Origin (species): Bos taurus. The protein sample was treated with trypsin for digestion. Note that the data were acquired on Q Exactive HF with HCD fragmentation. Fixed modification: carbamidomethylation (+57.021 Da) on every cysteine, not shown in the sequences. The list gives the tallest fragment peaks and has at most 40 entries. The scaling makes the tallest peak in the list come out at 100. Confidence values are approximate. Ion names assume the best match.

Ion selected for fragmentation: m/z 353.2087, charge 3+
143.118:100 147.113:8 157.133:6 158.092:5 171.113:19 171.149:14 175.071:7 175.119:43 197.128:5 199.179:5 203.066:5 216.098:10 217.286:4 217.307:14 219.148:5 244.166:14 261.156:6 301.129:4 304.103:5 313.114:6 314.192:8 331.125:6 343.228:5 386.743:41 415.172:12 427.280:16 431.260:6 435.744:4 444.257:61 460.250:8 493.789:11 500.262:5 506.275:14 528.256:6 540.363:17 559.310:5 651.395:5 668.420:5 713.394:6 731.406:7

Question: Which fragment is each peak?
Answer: y1 at 175.119, y5^2 at 343.228, y6^2 at 386.743, y7^2 at 444.257, y8^2 at 493.789, b2 at 171.113, y1-17 at 158.092, y2-17 at 314.192, y3-17 at 427.280, y4-17 at 540.363, y5-17 at 668.420, y7-17^2 at 435.744, a2 at 143.118, internal-DS-28 at 175.071, internal-DS at 203.066, internal-SQ at 216.098, internal-DSQ-18 at 313.114, internal-DSQ at 331.125

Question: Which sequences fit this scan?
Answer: AVDSQILRR, probability 99%

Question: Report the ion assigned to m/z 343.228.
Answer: It is y5^2 at m/z 343.228: the last 5 residues (QILRR), charge 2+.

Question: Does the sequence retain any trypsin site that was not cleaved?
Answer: Yes; the enzyme missed 1, after R8.

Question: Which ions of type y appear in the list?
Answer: y1, y5, y6, y7 and y8.